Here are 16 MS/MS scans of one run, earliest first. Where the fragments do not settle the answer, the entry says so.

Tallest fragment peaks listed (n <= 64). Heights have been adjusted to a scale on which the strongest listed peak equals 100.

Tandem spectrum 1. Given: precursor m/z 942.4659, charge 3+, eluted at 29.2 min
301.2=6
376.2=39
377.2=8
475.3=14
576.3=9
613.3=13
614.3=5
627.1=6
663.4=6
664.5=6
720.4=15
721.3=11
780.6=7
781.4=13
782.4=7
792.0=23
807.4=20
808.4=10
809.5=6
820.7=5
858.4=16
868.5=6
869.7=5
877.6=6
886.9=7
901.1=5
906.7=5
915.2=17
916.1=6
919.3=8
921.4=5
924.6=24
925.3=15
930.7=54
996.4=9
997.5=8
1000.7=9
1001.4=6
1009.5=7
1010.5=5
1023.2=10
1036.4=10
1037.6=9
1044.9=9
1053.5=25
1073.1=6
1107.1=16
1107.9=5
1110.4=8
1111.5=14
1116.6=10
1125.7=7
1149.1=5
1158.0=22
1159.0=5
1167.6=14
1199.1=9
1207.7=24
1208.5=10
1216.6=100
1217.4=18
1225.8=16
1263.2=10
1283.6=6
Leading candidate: (tmt)-APNTPASGAN(deam)GDGSM(ox)SQTQSGSTVK(tmt)
Est. probability: 0.60
Close rivals: (tmt)-APNTPASGANGDGSM(ox)SQTQ(deam)SGSTVK(tmt) (prob. 0.10); (tmt)-APNTPASGANGDGSM(ox)SQTQSGSTVK(tmt) as its M+1 isotope (prob. 0.10); (tmt)-APNTPASGANGDGSM(ox)SQ(deam)TQSGSTVK(tmt) (prob. 0.05)
Precursor neutral mass: 2824.376 Da
Labelled peaks (top candidate):
376.2,y1
475.3,y2
576.3,y3
663.4,y4
720.4,y5
807.4,y6
1036.4,y8
858.4,y15^2
915.2,y16^2
1023.2,y19^2
1107.1,y21^2
1158.0,y22^2
1263.2,y24^2
301.2,b1
613.3,b4
781.4,b6
868.5,b7
925.3,b8
996.4,b9
1111.5,b10
1283.6,b12
1053.5,b20^2
1125.7,b22^2
1225.8,b24^2
1116.6,b22-H2O^2
1216.6,b24-H2O^2
377.2,y1 13C
614.3,b4 13C
782.4,b6 13C
808.4,y6 13C

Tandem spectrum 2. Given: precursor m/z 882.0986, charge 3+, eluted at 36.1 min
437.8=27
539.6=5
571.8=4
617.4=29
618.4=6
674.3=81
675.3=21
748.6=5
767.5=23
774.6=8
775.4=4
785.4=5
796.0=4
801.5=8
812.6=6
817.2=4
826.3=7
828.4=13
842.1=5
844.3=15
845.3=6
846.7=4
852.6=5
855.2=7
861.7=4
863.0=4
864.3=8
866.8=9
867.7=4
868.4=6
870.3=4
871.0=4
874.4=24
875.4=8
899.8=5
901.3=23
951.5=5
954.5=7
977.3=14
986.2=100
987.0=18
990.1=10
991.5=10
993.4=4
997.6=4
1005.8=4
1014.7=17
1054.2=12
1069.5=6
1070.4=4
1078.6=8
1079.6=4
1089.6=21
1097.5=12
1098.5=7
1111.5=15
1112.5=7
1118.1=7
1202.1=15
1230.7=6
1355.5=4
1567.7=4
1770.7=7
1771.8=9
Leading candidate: (tmt)-GSDGQP(ox)GPP(ox)GP(ox)P(ox)GTAGFP(ox)GSP(ox)GAK(tmt)
Est. probability: 0.40
Close rivals: anything else (prob. 0.60)
Precursor neutral mass: 2643.274 Da
Labelled peaks:
617.4,y4
874.4,y7
437.8,y7^2
767.5,y14^2
796.0,y15^2
852.6,y16^2
901.3,y17^2
986.2,y19^2
674.3,b5
844.3,b7
1111.5,b10
812.6,b16^2
1770.7,b17
1014.7,b20^2
1069.5,y21-H2O^2
826.3,b7-H2O
1078.6,y9 or y21^2
618.4,y4 13C
675.3,b5 13C
845.3,b7 13C
875.4,y7 13C
1112.5,b10 13C
1771.8,b17 13C

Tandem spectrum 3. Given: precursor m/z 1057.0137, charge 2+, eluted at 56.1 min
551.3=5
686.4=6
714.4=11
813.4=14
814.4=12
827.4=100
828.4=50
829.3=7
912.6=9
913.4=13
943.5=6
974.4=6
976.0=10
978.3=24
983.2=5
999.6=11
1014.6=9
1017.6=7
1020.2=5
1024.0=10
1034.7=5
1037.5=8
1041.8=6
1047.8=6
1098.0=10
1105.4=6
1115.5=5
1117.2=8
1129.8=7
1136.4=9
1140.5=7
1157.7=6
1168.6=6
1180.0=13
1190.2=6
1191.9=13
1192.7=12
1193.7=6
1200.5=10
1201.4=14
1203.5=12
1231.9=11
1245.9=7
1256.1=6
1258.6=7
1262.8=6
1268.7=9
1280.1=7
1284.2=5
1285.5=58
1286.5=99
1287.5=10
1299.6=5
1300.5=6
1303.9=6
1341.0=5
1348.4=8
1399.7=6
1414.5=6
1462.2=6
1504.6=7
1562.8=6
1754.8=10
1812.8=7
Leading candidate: (tmt)-ASYYVVSGNDPAN(deam)GEPSR
Est. probability: 0.65
Close rivals: anything else (prob. 0.35)
Precursor neutral mass: 2112.013 Da
Labelled peaks:
828.4,y8
943.5,y9
1201.4,y12
1300.5,y13
1399.7,y14
1562.8,y15
1812.8,y17
551.3,b3
714.4,b4
813.4,b5
912.6,b6
999.6,b7
1285.5,b10
1754.8,b15
686.4,a4
829.3,y8 13C

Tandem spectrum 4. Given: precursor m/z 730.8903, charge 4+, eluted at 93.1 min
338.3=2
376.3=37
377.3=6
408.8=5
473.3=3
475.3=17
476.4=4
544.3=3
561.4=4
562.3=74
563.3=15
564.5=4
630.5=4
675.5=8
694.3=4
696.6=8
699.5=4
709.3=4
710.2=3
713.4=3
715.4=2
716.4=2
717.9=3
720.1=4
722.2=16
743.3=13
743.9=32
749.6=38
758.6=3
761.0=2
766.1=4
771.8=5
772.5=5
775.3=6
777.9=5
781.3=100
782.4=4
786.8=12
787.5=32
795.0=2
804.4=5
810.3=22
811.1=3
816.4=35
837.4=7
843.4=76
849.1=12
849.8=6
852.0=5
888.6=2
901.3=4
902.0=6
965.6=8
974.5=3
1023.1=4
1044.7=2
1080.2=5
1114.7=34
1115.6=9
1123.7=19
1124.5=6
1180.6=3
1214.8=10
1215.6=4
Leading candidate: TEIDK(tmt)PSQMQVTDVQDNSISVK(tmt)
Est. probability: 0.99
Chemical formula: C118[13C]8H212N30[15N]2O44S; Backbone bonds with an ion: 9 of 21; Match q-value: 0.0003; Precursor neutral mass: 2919.532 Da
Labelled peaks:
376.3,y1
475.3,y2
562.3,y3
675.5,y4
338.3,y4^2
717.9,y11^2
816.4,b5
408.8,b5^2
743.9,b11^2
852.0,b13^2
965.6,b15^2
1023.1,b16^2
1123.7,b18^2
544.3,y3-H2O
974.5,y7-NH3
1114.7,b18-H2O^2
1214.8,b20-H2O^2
377.3,y1 13C
476.4,y2 13C
563.3,y3 13C

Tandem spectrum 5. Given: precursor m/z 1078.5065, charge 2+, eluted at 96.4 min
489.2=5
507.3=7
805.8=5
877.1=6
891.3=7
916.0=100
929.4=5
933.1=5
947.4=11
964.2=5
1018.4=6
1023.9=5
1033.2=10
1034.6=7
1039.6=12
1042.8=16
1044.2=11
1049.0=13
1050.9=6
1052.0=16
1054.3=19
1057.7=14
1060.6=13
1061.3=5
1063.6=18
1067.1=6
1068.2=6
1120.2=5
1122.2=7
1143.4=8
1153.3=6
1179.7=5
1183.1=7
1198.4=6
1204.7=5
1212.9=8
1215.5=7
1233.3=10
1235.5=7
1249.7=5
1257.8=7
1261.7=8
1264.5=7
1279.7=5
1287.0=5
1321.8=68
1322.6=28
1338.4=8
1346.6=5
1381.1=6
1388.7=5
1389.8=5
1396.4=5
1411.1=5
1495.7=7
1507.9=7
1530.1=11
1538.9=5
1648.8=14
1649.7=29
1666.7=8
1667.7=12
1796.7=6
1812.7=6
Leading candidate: (tmt)-NYPSSLC(cam)ALC(cam)VGDEQGR as its M+1 isotope
Est. probability: 0.40
Close rivals: anything else (prob. 0.60)
Precursor neutral mass: 2154.998 Da (M+1 peak)
Labelled peaks:
1264.5,y11
507.3,b2
891.3,b6
1235.5,b9
1666.7,b13
1034.6,b7-NH3
1649.7,b13-NH3
1648.8,y15 or b13-H2O

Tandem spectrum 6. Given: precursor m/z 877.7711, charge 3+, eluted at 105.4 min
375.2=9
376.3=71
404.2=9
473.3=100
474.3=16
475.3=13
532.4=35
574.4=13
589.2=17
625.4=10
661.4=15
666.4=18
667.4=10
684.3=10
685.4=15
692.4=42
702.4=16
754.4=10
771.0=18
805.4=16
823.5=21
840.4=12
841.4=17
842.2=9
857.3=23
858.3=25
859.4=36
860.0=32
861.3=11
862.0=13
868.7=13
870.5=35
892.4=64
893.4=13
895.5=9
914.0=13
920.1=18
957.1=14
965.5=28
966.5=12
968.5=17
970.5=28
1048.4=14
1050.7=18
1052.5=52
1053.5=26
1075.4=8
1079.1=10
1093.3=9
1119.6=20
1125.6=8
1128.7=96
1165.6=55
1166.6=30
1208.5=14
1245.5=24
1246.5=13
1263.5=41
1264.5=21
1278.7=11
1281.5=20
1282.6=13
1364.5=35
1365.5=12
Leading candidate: TYNTNAQVPDSAGTATAYLC(cam)GVK(tmt)
Est. probability: 0.90
Chemical formula: C110[13C]4H180N29[15N]O39S; Backbone bonds with an ion: 9 of 22; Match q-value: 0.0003; Precursor neutral mass: 2630.291 Da
Labelled peaks:
376.3,y1
532.4,y3
692.4,y4
805.4,y5
968.5,y6
685.4,y11^2
870.5,y15^2
920.1,y16^2
892.4,b8
914.0,b18^2
970.5,b19^2
1050.7,b20^2
1079.1,b21^2
1128.7,b22^2
823.5,b17-H2O^2
1119.6,b22-H2O^2
893.4,b8 13C

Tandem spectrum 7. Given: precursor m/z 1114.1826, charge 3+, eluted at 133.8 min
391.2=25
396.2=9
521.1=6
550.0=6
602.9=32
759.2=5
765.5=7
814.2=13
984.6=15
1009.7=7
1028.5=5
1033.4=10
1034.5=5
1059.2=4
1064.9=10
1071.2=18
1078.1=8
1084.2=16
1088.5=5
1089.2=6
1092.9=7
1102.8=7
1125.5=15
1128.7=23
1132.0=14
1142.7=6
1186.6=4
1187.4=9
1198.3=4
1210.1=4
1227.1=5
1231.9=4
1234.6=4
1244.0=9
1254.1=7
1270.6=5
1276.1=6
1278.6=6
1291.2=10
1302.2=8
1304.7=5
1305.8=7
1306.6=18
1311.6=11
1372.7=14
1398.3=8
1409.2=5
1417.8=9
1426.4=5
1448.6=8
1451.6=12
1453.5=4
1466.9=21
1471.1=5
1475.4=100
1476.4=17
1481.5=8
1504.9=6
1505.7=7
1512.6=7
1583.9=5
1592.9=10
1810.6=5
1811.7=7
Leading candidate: (tmt)-TNTNVNC(cam)PIEC(cam)FMPLDVQADREDSRE as its M+1 isotope
Est. probability: 0.90
Chemical formula: C134[13C]4H220N39[15N]O50S3; Backbone bonds with an ion: 9 of 25; Precursor neutral mass: 3339.526 Da (M+1 peak)
Labelled peaks:
391.2,y3
396.2,y6^2
602.9,y10^2
765.5,y13^2
984.6,y16^2
1291.2,y21^2
1033.4,b7
1372.7,b10
1810.6,b13
1417.8,b22^2
1475.4,b23^2
1064.9,b25^3
1088.5,y9-NH3
1186.6,y10-H2O
1187.4,y10-NH3
1512.6,y13-NH3
1034.5,b7 13C
1811.7,b13 13C

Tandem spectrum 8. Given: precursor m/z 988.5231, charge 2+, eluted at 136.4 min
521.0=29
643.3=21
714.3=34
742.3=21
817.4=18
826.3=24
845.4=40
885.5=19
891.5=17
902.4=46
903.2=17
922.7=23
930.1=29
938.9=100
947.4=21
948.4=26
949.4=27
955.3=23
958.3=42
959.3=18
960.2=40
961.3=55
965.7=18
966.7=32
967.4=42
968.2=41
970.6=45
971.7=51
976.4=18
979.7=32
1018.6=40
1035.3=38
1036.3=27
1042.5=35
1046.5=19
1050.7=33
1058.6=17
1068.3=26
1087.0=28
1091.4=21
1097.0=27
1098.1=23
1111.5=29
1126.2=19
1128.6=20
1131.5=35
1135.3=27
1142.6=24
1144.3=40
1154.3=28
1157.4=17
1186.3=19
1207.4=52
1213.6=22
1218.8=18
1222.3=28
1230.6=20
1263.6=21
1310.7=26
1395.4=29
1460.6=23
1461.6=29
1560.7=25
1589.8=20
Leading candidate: (tmt)-GEVQAMLGQSTEELRV
Est. probability: 0.99
Chemical formula: C80[13C]4H143N22[15N]O29S; Backbone bonds with an ion: 11 of 15; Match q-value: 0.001; Precursor neutral mass: 1975.032 Da
Labelled peaks:
961.3,y8
1018.6,y9
1131.5,y10
1461.6,y13
1560.7,y14
643.3,b4
714.3,b5
845.4,b6
958.3,b7
1230.6,b10
1460.6,b12
1589.8,b13
930.1,b15^2
1213.6,b10-NH3
817.4,a6
979.7,prec-H2O^2
959.3,b7 13C

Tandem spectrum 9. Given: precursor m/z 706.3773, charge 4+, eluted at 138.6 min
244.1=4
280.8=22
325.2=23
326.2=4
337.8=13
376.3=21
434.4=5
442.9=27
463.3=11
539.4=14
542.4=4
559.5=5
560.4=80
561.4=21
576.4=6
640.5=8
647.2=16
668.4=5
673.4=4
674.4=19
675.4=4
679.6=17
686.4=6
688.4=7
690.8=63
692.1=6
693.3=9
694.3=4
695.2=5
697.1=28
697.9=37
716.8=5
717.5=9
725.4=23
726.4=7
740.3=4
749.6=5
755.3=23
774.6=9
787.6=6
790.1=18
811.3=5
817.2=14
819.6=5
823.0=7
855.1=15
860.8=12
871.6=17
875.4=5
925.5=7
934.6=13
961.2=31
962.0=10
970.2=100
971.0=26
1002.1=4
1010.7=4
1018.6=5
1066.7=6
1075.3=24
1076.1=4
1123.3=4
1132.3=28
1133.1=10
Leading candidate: DQLQTFSEEHPVLLTEAPLNPSK(tmt)
Est. probability: 0.99
Chemical formula: C123[13C]4H201N30[15N]O41; Backbone bonds with an ion: 10 of 22; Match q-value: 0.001; Precursor neutral mass: 2821.480 Da
Labelled peaks:
376.3,y1
463.3,y2
560.4,y3
280.8,y3^2
674.4,y4
337.8,y4^2
787.6,y5
442.9,y6^2
1002.1,y16^2
244.1,b2
819.6,b14^2
934.6,b16^2
970.2,b17^2
1018.6,b18^2
1075.3,b19^2
1132.3,b20^2
542.4,y3-H2O
961.2,b17-H2O^2
860.8,y21^3 or b15-H2O^2
561.4,y3 13C
675.4,y4 13C

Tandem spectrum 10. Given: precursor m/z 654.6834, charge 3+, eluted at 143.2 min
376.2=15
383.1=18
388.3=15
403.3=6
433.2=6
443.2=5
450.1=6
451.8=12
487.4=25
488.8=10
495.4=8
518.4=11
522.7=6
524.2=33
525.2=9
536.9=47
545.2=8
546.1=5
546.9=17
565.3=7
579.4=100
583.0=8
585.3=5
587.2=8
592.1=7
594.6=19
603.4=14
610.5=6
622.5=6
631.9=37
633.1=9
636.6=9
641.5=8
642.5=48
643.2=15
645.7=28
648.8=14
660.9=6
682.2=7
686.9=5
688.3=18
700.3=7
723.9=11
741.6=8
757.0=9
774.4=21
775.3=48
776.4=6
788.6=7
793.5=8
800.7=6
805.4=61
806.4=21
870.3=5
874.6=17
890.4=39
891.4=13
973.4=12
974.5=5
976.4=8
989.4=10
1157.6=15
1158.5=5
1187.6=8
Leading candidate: (tmt)-ELGIYPAVDPLDSTSR
Est. probability: 0.90
Chemical formula: C84[13C]4H141N20[15N]O29; Backbone bonds with an ion: 8 of 15; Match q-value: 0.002; Precursor neutral mass: 1961.028 Da
Labelled peaks:
450.1,y4
565.3,y5
775.3,y7
388.3,y7^2
890.4,y8
989.4,y9
495.4,y9^2
1157.6,y11
579.4,y11^2
660.9,y12^2
805.4,b5
973.4,b7
536.9,b8^2
1187.6,b9
594.6,b9^2
643.2,b10^2
757.0,b12^2
433.2,y4-NH3
585.3,b9-H2O^2
648.8,prec-H2O^3
776.4,y7 13C
806.4,b5 13C
891.4,y8 13C
974.5,b7 13C
1158.5,y11 13C

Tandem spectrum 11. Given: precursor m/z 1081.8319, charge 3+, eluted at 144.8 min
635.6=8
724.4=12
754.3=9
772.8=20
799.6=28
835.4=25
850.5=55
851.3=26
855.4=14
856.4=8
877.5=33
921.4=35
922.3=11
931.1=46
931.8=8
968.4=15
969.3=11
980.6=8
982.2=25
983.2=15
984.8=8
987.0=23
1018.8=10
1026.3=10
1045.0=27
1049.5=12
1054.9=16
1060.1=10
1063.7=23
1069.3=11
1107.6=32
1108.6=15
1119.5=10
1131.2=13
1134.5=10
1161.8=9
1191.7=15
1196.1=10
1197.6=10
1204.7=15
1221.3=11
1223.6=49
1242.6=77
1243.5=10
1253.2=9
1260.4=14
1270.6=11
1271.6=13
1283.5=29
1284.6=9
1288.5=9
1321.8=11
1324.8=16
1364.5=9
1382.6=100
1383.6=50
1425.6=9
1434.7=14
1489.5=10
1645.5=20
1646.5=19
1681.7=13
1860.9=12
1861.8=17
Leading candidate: (tmt)-SYEDMIGEEVPSDQYYWAPLAQHER as its M+1 isotope
Est. probability: 0.45
Close rivals: (tmt)-SYEDMIGEEVPSDQ(deam)YYWAPLAQHER (prob. 0.15); (tmt)-SYEDMIGEEVPSDQYYWAPLAQ(deam)HER (prob. 0.10); anything else (prob. 0.30)
Precursor neutral mass: 3242.474 Da (M+1 peak)
Labelled peaks (top candidate):
850.5,y7
921.4,y8
1107.6,y9
1270.6,y10
1860.9,y15
931.1,y15^2
980.6,y16^2
1045.0,y17^2
1260.4,y21^2
724.4,b4
855.4,b5
968.4,b6
1283.5,b9
1382.6,b10
1681.7,b13
987.0,b15^2
1161.8,b17^2
1364.5,b10-H2O
851.3,y7 13C
856.4,b5 13C
922.3,y8 13C
969.3,b6 13C
1108.6,y9 13C
1284.6,b9 13C
1383.6,b10 13C

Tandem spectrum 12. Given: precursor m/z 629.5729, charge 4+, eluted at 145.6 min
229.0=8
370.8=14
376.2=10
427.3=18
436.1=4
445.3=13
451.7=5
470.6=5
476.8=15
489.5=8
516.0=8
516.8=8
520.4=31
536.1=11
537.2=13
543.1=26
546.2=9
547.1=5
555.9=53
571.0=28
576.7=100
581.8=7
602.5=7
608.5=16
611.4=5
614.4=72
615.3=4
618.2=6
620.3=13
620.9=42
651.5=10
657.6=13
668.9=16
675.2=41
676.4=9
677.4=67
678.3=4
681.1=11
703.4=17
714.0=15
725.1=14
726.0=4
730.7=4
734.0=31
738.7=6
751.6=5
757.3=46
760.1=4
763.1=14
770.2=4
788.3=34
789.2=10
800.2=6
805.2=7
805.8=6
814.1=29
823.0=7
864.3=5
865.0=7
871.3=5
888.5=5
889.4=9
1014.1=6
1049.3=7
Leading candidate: VEDMAELTC(cam)LNEASVLHNLK(tmt)
Est. probability: 0.99
Chemical formula: C104[13C]4H180N27[15N]O36S2; Backbone bonds with an ion: 16 of 19; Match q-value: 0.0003; Precursor neutral mass: 2514.262 Da
Labelled peaks:
376.2,y1
489.5,y2
370.8,y4^2
427.3,y5^2
476.8,y6^2
520.4,y7^2
555.9,y8^2
620.3,y9^2
677.4,y10^2
734.0,y11^2
814.1,y12^2
543.1,y12^3
576.7,y13^3
614.4,y14^3
657.6,y15^3
681.1,y16^3
763.1,y18^3
229.0,b2
546.2,b5
675.2,b6
788.3,b7
889.4,b8
1049.3,b9
581.8,b10^2
703.4,b12^2
738.7,b13^2
888.5,b16^2
1014.1,b18^2
871.3,b8-H2O
823.0,b15-H2O^2
725.1,y11-H2O^2 or y17^3
676.4,b6 13C
789.2,b7 13C

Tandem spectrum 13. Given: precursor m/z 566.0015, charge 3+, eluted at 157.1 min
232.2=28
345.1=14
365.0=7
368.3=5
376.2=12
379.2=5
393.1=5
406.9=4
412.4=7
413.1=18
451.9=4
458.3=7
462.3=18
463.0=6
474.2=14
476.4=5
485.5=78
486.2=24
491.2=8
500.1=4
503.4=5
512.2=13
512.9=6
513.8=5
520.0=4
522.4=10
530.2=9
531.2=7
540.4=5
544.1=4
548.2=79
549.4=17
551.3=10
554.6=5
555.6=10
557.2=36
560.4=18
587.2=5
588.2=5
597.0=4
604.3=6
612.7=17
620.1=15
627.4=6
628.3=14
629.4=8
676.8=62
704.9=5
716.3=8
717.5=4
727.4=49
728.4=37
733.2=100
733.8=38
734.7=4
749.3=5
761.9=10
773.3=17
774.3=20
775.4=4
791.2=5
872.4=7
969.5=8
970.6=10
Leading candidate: (tmt)-AIVDVPVGEELLGR
Est. probability: 0.99
Chemical formula: C73[13C]4H131N18[15N]O23; Backbone bonds with an ion: 10 of 13; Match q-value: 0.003; Precursor neutral mass: 1694.983 Da
Labelled peaks:
232.2,y2
345.1,y3
458.3,y4
587.2,y5
716.3,y6
773.3,y7
872.4,y8
969.5,y9
485.5,y9^2
628.3,b4
727.4,b5
462.3,b7^2
491.2,b8^2
555.6,b9^2
620.1,b10^2
676.8,b11^2
733.2,b12^2
761.9,b13^2
629.4,b4 13C

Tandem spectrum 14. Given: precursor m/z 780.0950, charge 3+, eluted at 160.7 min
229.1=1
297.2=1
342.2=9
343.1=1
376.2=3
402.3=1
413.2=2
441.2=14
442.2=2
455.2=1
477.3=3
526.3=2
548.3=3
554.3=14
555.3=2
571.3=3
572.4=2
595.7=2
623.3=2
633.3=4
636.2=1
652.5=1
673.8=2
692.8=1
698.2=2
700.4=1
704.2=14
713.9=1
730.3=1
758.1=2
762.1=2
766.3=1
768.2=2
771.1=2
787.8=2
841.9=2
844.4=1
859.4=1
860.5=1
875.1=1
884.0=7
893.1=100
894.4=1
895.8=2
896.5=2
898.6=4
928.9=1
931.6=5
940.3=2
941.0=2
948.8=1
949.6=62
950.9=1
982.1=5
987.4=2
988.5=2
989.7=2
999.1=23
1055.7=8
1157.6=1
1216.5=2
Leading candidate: DILVLPLDLTDTGSHEAATK(tmt)
Est. probability: 0.99
Chemical formula: C100[13C]4H173N24[15N]O35; Backbone bonds with an ion: 8 of 19; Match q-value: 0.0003; Precursor neutral mass: 2337.263 Da
Labelled peaks:
376.2,y1
477.3,y2
548.3,y3
623.3,y10^2
893.1,y15^2
949.6,y16^2
999.1,y17^2
1055.7,y18^2
704.2,y18^3
342.2,b3
441.2,b4
554.3,b5
896.5,b17^2
931.6,b18^2
982.1,b19^2
884.0,y15-H2O^2
442.2,b4 13C
555.3,b5 13C

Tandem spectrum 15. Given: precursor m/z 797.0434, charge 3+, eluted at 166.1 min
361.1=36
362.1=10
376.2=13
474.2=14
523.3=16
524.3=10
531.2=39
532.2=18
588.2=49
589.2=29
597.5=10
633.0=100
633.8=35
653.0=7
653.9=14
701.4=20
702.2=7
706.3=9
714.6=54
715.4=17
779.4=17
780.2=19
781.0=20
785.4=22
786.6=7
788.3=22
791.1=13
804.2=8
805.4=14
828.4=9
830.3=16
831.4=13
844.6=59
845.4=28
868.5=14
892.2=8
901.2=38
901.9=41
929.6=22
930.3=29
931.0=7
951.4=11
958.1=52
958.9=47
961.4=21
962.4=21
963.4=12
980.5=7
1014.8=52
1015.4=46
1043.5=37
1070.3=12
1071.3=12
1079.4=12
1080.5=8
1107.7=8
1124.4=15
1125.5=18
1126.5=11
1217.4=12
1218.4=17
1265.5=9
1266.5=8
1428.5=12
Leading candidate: (tmt)-EMQDAFQNAYMELGGLGER as its M+1 isotope
Est. probability: 0.45
Close rivals: (tmt)-EMQ(deam)DAFQNAYMELGGLGER (prob. 0.15); (tmt)-EMQDAFQN(deam)AYMELGGLGER (prob. 0.10); (tmt)-EMQDAFQ(deam)NAYMELGGLGER (prob. 0.10); anything else (prob. 0.20)
Precursor neutral mass: 2388.108 Da (M+1 peak)
Labelled peaks (top candidate):
361.1,y3
474.2,y4
531.2,y5
588.2,y6
701.4,y7
830.3,y8
961.4,y9
1124.4,y10
828.4,y15^2
1015.4,y18^2
804.2,b5
951.4,b6
1079.4,b7
633.0,b9^2
714.6,b10^2
844.6,b12^2
901.2,b13^2
929.6,b14^2
958.1,b15^2
1014.8,b16^2
1107.7,b18^2
362.1,y3 13C
532.2,y5 13C
702.2,y7 13C
1080.5,b7 13C

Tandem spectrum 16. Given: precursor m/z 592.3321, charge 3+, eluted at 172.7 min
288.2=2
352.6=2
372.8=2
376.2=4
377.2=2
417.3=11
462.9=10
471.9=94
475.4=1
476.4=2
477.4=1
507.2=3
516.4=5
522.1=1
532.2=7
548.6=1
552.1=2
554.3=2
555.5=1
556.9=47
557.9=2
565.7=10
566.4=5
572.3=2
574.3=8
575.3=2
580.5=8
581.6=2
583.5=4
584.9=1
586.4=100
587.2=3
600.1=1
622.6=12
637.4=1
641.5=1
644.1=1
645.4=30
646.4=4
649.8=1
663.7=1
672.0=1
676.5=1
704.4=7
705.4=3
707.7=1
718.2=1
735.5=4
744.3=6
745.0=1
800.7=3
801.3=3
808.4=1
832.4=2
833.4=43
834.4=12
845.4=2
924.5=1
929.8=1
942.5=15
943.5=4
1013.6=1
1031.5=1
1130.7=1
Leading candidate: (tmt)-FVDLEPTVIDEIR
Est. probability: 0.99
Chemical formula: C78[13C]4H132N17[15N]O25; Backbone bonds with an ion: 7 of 12; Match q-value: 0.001; Precursor neutral mass: 1773.974 Da
Labelled peaks:
288.2,y2
417.3,y3
532.2,y4
645.4,y5
942.5,y8
471.9,y8^2
704.4,b4
833.4,b5
516.4,b7^2
565.7,b8^2
622.6,b9^2
462.9,y8-H2O^2
507.2,b7-H2O^2
556.9,b8-H2O^2
735.5,b11-H2O^2
586.4,prec-H2O^3
646.4,y5 13C
705.4,b4 13C
834.4,b5 13C
943.5,y8 13C

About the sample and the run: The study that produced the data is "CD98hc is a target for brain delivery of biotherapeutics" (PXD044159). Sample organism: Homo sapiens. Proteolytic enzyme: trypsin. The spectra come from Orbitrap Fusion, and fragmentation was by CID. Fragments were measured at unit resolution, so match them within 0.5 m/z.